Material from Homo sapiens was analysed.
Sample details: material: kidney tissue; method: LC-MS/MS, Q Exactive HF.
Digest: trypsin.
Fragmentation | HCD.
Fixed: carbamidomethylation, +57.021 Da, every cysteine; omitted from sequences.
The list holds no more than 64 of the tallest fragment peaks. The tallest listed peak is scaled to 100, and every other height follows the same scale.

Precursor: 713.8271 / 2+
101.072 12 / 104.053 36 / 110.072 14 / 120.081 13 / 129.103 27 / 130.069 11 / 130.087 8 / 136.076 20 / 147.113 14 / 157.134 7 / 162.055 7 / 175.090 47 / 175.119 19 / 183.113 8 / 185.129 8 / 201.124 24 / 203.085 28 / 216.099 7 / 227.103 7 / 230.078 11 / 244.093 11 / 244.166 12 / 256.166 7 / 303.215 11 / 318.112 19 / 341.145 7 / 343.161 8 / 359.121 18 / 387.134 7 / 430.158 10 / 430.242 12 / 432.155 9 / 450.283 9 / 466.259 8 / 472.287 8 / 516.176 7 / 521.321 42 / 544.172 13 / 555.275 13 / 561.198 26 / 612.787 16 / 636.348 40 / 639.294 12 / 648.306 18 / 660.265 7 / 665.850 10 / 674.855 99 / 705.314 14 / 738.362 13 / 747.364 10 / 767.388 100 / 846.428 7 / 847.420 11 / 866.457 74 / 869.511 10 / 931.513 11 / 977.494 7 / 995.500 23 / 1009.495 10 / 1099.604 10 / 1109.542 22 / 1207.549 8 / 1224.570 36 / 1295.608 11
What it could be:
- MADNEVMDAFRK, probability 0.99
Mods: none | Molecular formula: C59H95N17O20S2 | Calculated monoisotopic mass: 1425.6381 Da | Protein match: Transcriptional adapter 3 (TADA3, O75528) | Location: 386-397 | Protein's organism: Homo sapiens | Neutral mass: 1425.640 Da | Stretches of unproven order: none
Assigned peaks: immonium M (104.05) | immonium F (120.08) | y1-18 (129.10) | y1-17 (130.09) | y1 (147.11) | a2 (175.09) | b2 (203.09) | internal-NE-28 (216.10) | internal-DN (230.08) | internal-NE (244.09) | y2 (303.22) | b3 (318.11) | internal-NEV (343.16) | internal-DNE (359.12) | internal-ADNE (430.16) | b4 (432.16) | y3 (450.28) | y4 (521.32) | b5-17 (544.17) | y9^2 (555.28) | b5 (561.20) | y10^2 (612.79) | y5 (636.35) | y11^2 (648.31) | b6 (660.27) | p-17^2 (705.31) | y6 (767.39) | y7 (866.46) | y8-18 (977.49) | y8 (995.50) | y9 (1109.54) | y10-17 (1207.55) | y10 (1224.57) | y11 (1295.61)